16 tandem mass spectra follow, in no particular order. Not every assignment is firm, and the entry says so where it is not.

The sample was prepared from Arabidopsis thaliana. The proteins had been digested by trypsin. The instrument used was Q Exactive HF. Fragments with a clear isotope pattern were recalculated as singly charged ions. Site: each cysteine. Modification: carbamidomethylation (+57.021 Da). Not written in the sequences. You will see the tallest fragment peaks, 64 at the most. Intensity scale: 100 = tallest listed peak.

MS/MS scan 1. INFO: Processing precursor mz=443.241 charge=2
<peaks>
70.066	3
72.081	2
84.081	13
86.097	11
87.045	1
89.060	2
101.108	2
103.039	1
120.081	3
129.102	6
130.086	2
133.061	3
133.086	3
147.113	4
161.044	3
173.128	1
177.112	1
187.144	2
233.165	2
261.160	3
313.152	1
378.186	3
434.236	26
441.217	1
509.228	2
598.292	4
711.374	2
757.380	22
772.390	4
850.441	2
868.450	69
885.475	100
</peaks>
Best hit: LFVDILK with a calcium ion in place of two protons (+37.947 Da) (unlocalised)
Conf.: weak, 55%
Annotated peaks:
* 72.08 = immonium V
* 84.08 = immonium K-NH3
* 86.10 = immonium L/I
* 101.11 = immonium K
* 120.08 = immonium F
* 129.10 = y(1)-H2O
* 130.09 = y(1)-NH3
* 147.11 = y(1)
* 233.17 = a(2)
* 261.16 = b(2)
* 378.19 = y(6)-NH3²⁺
* 434.24 = precursor-H2O²⁺
* 509.23 = y(4)-NH3
* 772.39 = y(6)
* 885.48 = precursor

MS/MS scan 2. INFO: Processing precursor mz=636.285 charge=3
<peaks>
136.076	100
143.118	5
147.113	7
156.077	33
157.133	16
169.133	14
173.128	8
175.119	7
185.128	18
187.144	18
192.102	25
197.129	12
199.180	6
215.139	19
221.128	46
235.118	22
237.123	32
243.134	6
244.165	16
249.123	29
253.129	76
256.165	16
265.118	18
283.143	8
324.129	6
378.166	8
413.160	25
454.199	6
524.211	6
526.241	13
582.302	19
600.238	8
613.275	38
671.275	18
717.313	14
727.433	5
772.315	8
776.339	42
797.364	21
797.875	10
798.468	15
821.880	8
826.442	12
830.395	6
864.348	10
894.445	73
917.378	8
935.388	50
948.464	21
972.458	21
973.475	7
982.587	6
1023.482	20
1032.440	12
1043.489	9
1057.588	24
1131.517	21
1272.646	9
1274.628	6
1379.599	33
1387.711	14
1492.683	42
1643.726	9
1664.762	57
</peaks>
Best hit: YTFEGHEAPVYSICPH
Conf.: very strong, 99%
PTMs: only the fixed ones
Intensity explained: 50%
Annotated peaks:
* 136.08 = immonium Y
* 156.08 = y(1)
* 169.13 = internal PV-CO
* 197.13 = internal PV
* 221.13 = internal TF-CO
* 235.12 = y(2)-H2O
* 237.12 = a(2)
* 249.12 = internal TF
* 253.13 = y(2)
* 265.12 = b(2)
* 324.13 = internal EGH
* 378.17 = internal TFE
* 413.16 = y(3)
* 526.24 = y(4)
* 613.28 = y(5)
* 776.34 = y(6)
* 864.35 = b(7)
* 917.38 = b(8)-H2O
* 935.39 = b(8)
* 972.46 = y(8)
* 1032.44 = b(9)
* 1043.49 = y(9)
* 1131.52 = b(10)

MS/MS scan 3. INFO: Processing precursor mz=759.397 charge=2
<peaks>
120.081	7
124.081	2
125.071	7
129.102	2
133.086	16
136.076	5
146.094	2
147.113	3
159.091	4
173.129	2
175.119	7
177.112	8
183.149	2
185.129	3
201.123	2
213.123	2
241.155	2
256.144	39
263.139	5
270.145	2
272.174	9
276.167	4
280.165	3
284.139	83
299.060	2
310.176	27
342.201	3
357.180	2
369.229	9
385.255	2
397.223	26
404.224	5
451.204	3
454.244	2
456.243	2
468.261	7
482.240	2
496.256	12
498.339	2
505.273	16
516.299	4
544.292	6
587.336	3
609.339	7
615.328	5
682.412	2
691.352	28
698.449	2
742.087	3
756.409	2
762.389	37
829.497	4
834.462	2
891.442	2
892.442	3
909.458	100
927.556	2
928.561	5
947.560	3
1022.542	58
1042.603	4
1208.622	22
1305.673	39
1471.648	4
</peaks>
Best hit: (fo)-AIPWIFAWTQTR
Conf.: strong, 90%
PTMs: formylation on the N-terminus
Intensity explained: 79%
Annotated peaks:
* 120.08 = immonium F
* 159.09 = immonium W
* 175.12 = y(1)
* 185.13 = a(2)
* 213.12 = b(2)
* 256.14 = internal PW-CO
* 276.17 = y(2)
* 284.14 = internal PW
* 310.18 = b(3)
* 397.22 = internal IPW
* 404.22 = y(3)
* 468.26 = a(4)
* 496.26 = b(4)
* 505.27 = y(4)
* 544.29 = internal PWIF
* 609.34 = b(5)
* 615.33 = internal PWIFA
* 691.35 = y(5)
* 756.41 = b(6)
* 762.39 = y(6)
* 891.44 = y(7)-H2O
* 909.46 = y(7)
* 1022.54 = y(8)
* 1208.62 = y(9)
* 1305.67 = y(10)

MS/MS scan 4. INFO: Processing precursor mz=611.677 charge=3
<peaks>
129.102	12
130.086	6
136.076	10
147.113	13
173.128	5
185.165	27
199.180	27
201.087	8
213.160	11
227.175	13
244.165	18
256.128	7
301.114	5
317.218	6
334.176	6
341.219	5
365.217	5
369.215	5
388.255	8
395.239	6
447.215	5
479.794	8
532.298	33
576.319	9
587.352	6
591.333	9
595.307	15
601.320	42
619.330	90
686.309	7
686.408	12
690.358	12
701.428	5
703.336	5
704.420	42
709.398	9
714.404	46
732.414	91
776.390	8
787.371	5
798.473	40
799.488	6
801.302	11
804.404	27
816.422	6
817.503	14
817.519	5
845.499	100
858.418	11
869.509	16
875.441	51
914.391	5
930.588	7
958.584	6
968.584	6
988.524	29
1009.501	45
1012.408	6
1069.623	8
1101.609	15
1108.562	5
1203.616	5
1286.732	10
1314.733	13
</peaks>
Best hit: (fo)-RPIHSILIANNGMAAVK
Conf.: strong, 85%
PTMs: formylation on the N-terminus
Intensity explained: 69%
Annotated peaks:
* 129.10 = y(1)-H2O
* 130.09 = y(1)-NH3
* 147.11 = y(1)
* 199.18 = internal IL-CO
* 227.18 = internal IL
* 317.22 = y(3)
* 388.26 = y(4)
* 395.24 = b(3)
* 479.79 = b(8)²⁺
* 532.30 = b(4)
* 576.32 = y(6)
* 591.33 = a(5)
* 601.32 = b(5)-H2O
* 619.33 = b(5)
* 690.36 = y(7)
* 704.42 = a(6)
* 714.40 = b(6)-H2O
* 732.41 = b(6)
* 787.37 = y(8)-NH3
* 804.40 = y(8)
* 817.50 = a(7)
* 845.50 = b(7)
* 858.42 = y(9)-NH3
* 875.44 = y(9)
* 930.59 = a(8)
* 958.58 = b(8)
* 988.52 = y(10)
* 1101.61 = y(11)
* 1286.73 = a(12)
* 1314.73 = b(12)

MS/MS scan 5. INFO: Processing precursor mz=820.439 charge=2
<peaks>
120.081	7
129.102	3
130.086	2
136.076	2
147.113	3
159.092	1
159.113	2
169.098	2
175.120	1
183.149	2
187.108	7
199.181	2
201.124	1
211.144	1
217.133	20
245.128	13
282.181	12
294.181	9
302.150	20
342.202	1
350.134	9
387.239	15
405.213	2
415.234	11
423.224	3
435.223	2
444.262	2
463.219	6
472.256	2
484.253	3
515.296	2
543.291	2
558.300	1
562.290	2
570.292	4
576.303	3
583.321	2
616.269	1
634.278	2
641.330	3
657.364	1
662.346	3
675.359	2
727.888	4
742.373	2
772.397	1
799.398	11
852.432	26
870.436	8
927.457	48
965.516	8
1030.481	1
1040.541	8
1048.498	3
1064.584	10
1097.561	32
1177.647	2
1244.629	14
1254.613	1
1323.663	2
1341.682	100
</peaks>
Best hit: SFDLIVLPGGLN(-nh3)GAQR
Conf.: very weak, 25%
Close rivals: SFDLIVLPGGLNGAQ(-nh3)R, very weak, 10%
Positional isomers that this scan does not fully resolve.
Annotated peaks (best match):
* 120.08 = immonium F
* 175.12 = y(1)
* 350.13 = b(3)
* 435.22 = a(4)
* 463.22 = b(4)
* 576.30 = b(5)
* 641.33 = y(6)
* 657.36 = b(6)-H2O
* 852.43 = y(9)
* 965.52 = y(10)
* 1064.58 = y(11)

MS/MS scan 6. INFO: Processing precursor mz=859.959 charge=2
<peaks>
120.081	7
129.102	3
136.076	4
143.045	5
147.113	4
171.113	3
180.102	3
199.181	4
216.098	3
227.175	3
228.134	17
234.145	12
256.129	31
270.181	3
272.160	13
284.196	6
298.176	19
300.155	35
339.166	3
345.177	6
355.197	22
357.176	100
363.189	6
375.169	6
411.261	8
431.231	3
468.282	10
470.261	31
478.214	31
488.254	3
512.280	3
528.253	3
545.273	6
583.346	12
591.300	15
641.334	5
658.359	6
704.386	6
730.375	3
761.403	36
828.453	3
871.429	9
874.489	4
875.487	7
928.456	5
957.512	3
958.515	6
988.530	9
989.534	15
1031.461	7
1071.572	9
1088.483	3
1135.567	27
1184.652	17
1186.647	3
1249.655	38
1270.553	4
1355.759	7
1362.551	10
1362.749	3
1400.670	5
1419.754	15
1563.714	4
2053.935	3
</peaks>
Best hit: none found

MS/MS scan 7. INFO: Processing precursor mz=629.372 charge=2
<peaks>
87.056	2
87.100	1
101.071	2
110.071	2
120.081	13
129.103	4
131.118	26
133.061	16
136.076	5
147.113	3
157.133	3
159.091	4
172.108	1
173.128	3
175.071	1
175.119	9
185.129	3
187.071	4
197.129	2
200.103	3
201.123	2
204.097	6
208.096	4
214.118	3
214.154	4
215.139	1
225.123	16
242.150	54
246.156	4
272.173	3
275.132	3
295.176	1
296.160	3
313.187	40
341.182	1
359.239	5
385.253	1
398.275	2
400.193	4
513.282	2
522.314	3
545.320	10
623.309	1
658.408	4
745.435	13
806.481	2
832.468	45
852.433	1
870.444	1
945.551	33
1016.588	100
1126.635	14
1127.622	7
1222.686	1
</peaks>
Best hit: LQALSSLWLAR
Conf.: strong, 90%
PTMs: none
Intensity explained: 76%
Annotated peaks:
* 101.07 = immonium Q
* 157.13 = internal AL-CO
* 159.09 = immonium W
* 172.11 = internal QA-CO
* 173.13 = internal LS-CO
* 175.07 = internal SS
* 175.12 = y(1)
* 185.13 = internal AL
* 200.10 = internal QA
* 201.12 = internal LS
* 214.15 = a(2)
* 225.12 = b(2)-NH3
* 242.15 = b(2)
* 246.16 = y(2)
* 295.18 = b(3)-H2O
* 296.16 = b(3)-NH3
* 313.19 = b(3)
* 359.24 = y(3)
* 545.32 = y(4)
* 658.41 = y(5)
* 745.44 = y(6)
* 832.47 = y(7)
* 945.55 = y(8)
* 1016.59 = y(9)
* 1126.64 = y(10)-H2O
* 1127.62 = y(10)-NH3

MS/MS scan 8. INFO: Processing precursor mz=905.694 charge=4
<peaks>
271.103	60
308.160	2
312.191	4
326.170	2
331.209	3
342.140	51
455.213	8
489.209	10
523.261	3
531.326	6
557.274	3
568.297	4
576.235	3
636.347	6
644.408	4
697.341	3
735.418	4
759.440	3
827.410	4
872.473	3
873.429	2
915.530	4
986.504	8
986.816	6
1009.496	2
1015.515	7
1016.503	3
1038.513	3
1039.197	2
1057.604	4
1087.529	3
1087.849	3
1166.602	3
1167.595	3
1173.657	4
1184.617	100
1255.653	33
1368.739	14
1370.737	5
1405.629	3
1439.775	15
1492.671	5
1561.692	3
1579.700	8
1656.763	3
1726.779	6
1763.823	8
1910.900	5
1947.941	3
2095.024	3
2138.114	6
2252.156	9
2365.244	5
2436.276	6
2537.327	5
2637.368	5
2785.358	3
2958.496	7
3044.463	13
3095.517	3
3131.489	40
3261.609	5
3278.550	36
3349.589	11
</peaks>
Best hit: (fo)-GNAAFSSGDFTTAINHFTEAIALAPTNHVLFSNR
Conf.: strong, 90%
PTMs: formylation on the N-terminus
Intensity explained: 58%
Annotated peaks:
* 271.10 = b(3)
* 342.14 = b(4)
* 489.21 = b(5)
* 523.26 = y(4)
* 576.24 = b(6)
* 636.35 = y(5)
* 735.42 = y(6)
* 872.47 = y(7)
* 1015.52 = y(28)³⁺
* 1166.60 = y(10)-H2O
* 1167.60 = y(10)-NH3
* 1184.62 = y(10)
* 1255.65 = y(11)
* 1368.74 = y(12)
* 1439.78 = y(13)
* 2138.11 = y(19)
* 2252.16 = y(20)
* 2365.24 = y(21)
* 2436.28 = y(22)
* 2537.33 = y(23)
* 3261.61 = y(30)-NH3

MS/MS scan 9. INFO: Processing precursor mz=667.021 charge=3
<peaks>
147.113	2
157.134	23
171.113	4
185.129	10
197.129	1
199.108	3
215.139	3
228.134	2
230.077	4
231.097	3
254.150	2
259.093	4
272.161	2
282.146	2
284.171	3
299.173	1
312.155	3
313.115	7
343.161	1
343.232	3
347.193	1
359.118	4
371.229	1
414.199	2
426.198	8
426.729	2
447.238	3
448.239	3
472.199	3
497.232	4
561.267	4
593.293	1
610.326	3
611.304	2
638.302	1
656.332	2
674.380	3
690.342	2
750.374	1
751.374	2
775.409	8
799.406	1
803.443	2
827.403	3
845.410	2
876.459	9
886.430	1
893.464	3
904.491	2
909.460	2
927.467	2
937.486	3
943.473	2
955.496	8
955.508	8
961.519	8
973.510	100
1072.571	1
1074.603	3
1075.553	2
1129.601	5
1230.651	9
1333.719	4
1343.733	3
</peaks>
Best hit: ALNDT(fo)IITGVPTTINYHK
Conf.: moderate, 75%
Annotated peaks:
* 147.11 = y(1)
* 157.13 = a(2)
* 171.11 = internal PT-CO
* 185.13 = b(2)
* 197.13 = internal VP
* 199.11 = internal PT
* 215.14 = internal IT
* 228.13 = internal LN
* 230.08 = internal ND
* 254.15 = internal GVP
* 272.16 = internal ITG
* 282.15 = b(3)-NH3
* 284.17 = y(2)
* 299.17 = b(3)
* 343.16 = internal LND
* 359.12 = internal NDT(fo)
* 371.23 = internal ITGV
* 414.20 = b(4)
* 447.24 = y(3)
* 656.33 = b(6)
* 690.34 = internal PTTINY
* 775.41 = y(6)
* 876.46 = y(7)
* 909.46 = b(9)-H2O
* 955.50 = y(8)-H2O
* 955.51 = y(17)-H2O²⁺
* 973.51 = y(8)
* 1072.57 = y(9)
* 1129.60 = y(10)
* 1230.65 = y(11)
* 1343.73 = y(12)

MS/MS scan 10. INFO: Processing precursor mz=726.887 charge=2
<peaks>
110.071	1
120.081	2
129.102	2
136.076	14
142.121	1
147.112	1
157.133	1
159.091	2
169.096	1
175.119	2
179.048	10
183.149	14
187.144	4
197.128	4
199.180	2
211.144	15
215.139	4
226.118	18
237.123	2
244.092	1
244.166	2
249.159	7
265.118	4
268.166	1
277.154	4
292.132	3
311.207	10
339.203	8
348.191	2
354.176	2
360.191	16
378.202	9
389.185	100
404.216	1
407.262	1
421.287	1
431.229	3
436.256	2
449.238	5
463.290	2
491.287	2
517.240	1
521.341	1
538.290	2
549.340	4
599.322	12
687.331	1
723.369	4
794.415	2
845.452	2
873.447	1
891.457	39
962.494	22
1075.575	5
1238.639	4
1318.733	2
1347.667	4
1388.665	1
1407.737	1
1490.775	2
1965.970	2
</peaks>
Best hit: ITYIAPAGQYS(fo)LK
Conf.: strong, 85%
PTMs: formylation on S11
Intensity explained: 41%
Annotated peaks:
* 129.10 = y(1)-H2O
* 136.08 = immonium Y
* 147.11 = y(1)
* 187.14 = a(2)
* 197.13 = b(2)-H2O
* 215.14 = b(2)
* 226.12 = internal PAG
* 348.19 = internal YIA
* 354.18 = internal PAGQ
* 360.19 = b(3)-H2O
* 378.20 = b(3)
* 449.24 = internal TYIA
* 463.29 = a(4)
* 491.29 = b(4)
* 517.24 = internal PAGQY
* 538.29 = y(4)
* 723.37 = y(6)
* 873.45 = y(8)-H2O
* 891.46 = y(8)
* 962.49 = y(9)
* 1075.58 = y(10)
* 1238.64 = y(11)

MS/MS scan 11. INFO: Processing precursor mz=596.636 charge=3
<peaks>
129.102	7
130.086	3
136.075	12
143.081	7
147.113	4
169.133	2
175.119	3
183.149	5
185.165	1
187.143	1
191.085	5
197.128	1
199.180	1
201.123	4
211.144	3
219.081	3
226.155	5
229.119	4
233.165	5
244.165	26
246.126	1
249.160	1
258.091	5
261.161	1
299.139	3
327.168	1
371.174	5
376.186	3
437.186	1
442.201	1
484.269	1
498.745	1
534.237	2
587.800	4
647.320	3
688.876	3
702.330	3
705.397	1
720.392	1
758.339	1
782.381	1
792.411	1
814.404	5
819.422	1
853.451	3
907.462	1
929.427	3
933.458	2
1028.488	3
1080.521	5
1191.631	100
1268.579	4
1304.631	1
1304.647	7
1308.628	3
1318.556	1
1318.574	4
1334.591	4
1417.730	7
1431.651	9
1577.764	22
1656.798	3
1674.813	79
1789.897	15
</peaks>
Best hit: LPCIYLVDSGGAYLPK, carrying a sodium ion in place of a proton (+21.982 Da) at an undetermined site
Conf.: strong, 90%
Annotated peaks:
* 129.10 = y(1)-H2O
* 130.09 = y(1)-NH3
* 136.08 = immonium Y
* 147.11 = y(1)
* 183.15 = a(2)
* 211.14 = b(2)
* 226.16 = y(2)-H2O
* 244.17 = y(2)
* 258.09 = internal PC
* 371.17 = b(3)
* 437.19 = internal CIY
* 534.24 = internal PCIY
* 647.32 = b(5)
* 705.40 = y(7)
* 929.43 = y(9)
* 1268.58 = b(12)
* 1304.65 = y(12)
* 1417.73 = y(13)
* 1431.65 = b(13)
* 1577.76 = y(14)
* 1656.80 = y(15)-H2O
* 1674.81 = y(15)

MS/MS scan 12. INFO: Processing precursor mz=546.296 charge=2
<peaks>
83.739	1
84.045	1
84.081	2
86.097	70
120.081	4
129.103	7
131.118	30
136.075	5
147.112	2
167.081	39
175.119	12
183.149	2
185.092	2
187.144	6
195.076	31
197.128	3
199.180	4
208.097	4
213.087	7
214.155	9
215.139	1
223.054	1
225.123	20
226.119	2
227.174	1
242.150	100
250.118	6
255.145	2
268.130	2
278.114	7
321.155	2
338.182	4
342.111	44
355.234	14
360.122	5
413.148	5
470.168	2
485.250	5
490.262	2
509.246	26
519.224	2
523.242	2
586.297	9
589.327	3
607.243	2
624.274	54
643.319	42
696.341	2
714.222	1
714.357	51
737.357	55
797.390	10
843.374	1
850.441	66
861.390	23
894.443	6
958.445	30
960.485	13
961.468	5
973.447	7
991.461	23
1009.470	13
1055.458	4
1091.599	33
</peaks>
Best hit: LQILN(deam)GNYR
Conf.: very strong, 99%
PTMs: deamidation on N5
Intensity explained: 49%
Annotated peaks:
* 84.05 = immonium Q-NH3
* 86.10 = immonium L/I
* 136.08 = immonium Y
* 175.12 = y(1)
* 199.18 = internal IL-CO
* 214.16 = a(2)
* 225.12 = b(2)-NH3
* 227.17 = internal IL
* 242.15 = b(2)
* 250.12 = internal NY-CO
* 278.11 = internal NY
* 321.16 = y(2)-NH3
* 338.18 = y(2)
* 355.23 = b(3)
* 509.25 = y(4)
* 607.24 = y(5)-NH3
* 624.27 = y(5)
* 737.36 = y(6)
* 850.44 = y(7)
* 961.47 = y(8)-NH3

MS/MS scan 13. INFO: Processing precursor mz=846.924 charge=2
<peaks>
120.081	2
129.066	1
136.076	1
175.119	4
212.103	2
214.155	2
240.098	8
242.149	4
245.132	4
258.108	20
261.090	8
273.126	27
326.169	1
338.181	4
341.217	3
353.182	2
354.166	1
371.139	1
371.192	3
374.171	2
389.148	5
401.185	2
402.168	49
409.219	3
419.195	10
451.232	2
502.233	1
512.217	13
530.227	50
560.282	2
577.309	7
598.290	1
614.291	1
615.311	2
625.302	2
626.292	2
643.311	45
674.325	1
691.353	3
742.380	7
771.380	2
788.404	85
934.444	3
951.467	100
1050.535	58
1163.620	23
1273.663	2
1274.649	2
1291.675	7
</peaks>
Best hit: (fo)-LMEQLVYPNPAAYR
Conf.: strong, 90%
PTMs: formylation on the N-terminus
Intensity explained: 96%
Annotated peaks:
* 136.08 = immonium Y
* 175.12 = y(1)
* 212.10 = internal PN
* 214.16 = internal QL-CO
* 240.10 = internal EQ-H2O
* 242.15 = internal QL
* 245.13 = a(2)
* 258.11 = internal EQ
* 261.09 = internal ME
* 273.13 = b(2)
* 338.18 = y(2)
* 341.22 = internal QLV
* 353.18 = internal EQL-H2O
* 371.14 = internal MEQ-H2O
* 371.19 = internal EQL
* 374.17 = a(3)
* 389.15 = internal MEQ
* 402.17 = b(3)
* 409.22 = y(3)
* 451.23 = internal PNPAA
* 502.23 = a(4)
* 512.22 = b(4)-H2O
* 530.23 = b(4)
* 560.28 = y(5)-NH3
* 577.31 = y(5)
* 614.29 = internal PNPAAY
* 625.30 = b(5)-H2O
* 643.31 = b(5)
* 674.33 = y(6)-NH3
* 691.35 = y(6)
* 742.38 = b(6)
* 771.38 = y(7)-NH3
* 788.40 = y(7)
* 934.44 = y(8)-NH3
* 951.47 = y(8)
* 1050.54 = y(9)
* 1163.62 = y(10)
* 1274.65 = y(11)-NH3
* 1291.68 = y(11)

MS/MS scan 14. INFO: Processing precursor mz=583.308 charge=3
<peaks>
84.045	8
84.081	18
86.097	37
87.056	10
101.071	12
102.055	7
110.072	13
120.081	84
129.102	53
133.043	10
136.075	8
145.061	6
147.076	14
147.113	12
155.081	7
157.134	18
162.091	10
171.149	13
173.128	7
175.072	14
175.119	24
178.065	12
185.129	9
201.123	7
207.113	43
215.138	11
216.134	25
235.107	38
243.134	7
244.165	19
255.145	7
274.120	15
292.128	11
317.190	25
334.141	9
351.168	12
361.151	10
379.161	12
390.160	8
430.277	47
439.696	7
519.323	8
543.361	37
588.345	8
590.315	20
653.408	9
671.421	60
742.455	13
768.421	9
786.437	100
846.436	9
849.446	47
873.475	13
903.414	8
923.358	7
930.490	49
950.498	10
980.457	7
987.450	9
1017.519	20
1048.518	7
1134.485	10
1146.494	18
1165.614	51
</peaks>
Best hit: SSNTKPSSNTAQILAAR at M+2
Conf.: strong, 95%
PTMs: none
Intensity explained: 35%
Annotated peaks:
* 84.05 = immonium Q-NH3
* 84.08 = immonium K-NH3
* 86.10 = immonium L/I
* 87.06 = immonium N
* 101.07 = immonium Q
* 147.08 = a(2)
* 175.07 = b(2)
* 175.12 = y(1)
* 317.19 = y(3)
* 390.16 = b(4)
* 430.28 = y(4)
* 543.36 = y(5)
* 671.42 = y(6)
* 742.46 = y(7)
* 786.44 = y(15)²⁺
* 903.41 = b(9)

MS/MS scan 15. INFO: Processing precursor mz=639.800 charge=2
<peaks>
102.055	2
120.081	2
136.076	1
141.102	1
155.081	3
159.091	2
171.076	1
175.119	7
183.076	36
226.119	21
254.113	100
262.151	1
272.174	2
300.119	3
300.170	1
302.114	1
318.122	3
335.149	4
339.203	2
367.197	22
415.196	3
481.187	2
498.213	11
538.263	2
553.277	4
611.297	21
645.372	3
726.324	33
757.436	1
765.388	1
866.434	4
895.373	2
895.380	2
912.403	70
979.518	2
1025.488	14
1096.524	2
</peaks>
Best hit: (fo)-GPALWDIYCR
Conf.: strong, 90%
PTMs: formylation on the N-terminus
Intensity explained: 94%
Annotated peaks:
* 136.08 = immonium Y
* 155.08 = a(2)
* 159.09 = immonium W
* 175.12 = y(1)
* 183.08 = b(2)
* 226.12 = a(3)
* 254.11 = b(3)
* 272.17 = internal LW-CO
* 300.17 = internal LW
* 302.11 = internal WD
* 318.12 = y(2)-NH3
* 335.15 = y(2)
* 339.20 = a(4)
* 367.20 = b(4)
* 415.20 = internal LWD
* 481.19 = y(3)-NH3
* 498.21 = y(3)
* 553.28 = b(5)
* 611.30 = y(4)
* 726.32 = y(5)
* 895.38 = y(6)-NH3
* 912.40 = y(6)
* 1025.49 = y(7)
* 1096.52 = y(8)

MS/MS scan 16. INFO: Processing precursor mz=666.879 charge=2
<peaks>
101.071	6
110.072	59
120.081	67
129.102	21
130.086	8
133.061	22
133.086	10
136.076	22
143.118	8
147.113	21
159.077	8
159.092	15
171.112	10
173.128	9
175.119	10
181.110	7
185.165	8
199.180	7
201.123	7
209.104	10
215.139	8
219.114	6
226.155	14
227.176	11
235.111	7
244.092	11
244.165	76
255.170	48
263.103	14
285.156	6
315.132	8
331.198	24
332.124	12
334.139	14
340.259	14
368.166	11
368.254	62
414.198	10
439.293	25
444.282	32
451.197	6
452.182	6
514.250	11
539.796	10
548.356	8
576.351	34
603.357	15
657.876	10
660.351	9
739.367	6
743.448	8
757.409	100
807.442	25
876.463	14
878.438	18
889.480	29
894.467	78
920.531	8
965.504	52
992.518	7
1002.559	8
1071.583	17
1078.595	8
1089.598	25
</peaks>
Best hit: (fo)-LLLAHPTDISPK
Conf.: strong, 90%
PTMs: formylation on the N-terminus
Intensity explained: 69%
Annotated peaks:
* 110.07 = immonium H
* 129.10 = y(1)-H2O
* 130.09 = y(1)-NH3
* 147.11 = y(1)
* 173.13 = internal IS-CO
* 181.11 = internal AH-CO
* 201.12 = internal IS
* 209.10 = internal AH
* 226.16 = y(2)-H2O
* 227.18 = a(2)
* 244.17 = y(2)
* 255.17 = b(2)
* 331.20 = y(3)
* 340.26 = a(3)
* 368.25 = b(3)
* 439.29 = b(4)
* 444.28 = y(4)
* 451.20 = internal HPTD
* 514.25 = internal PTDIS
* 539.80 = y(10)²⁺
* 548.36 = a(5)
* 576.35 = b(5)
* 657.88 = precursor-H2O²⁺
* 660.35 = y(6)
* 757.41 = y(7)
* 876.46 = y(8)-H2O
* 889.48 = b(8)
* 894.47 = y(8)
* 965.50 = y(9)
* 1002.56 = b(9)
* 1071.58 = b(10)-H2O
* 1078.60 = y(10)
* 1089.60 = b(10)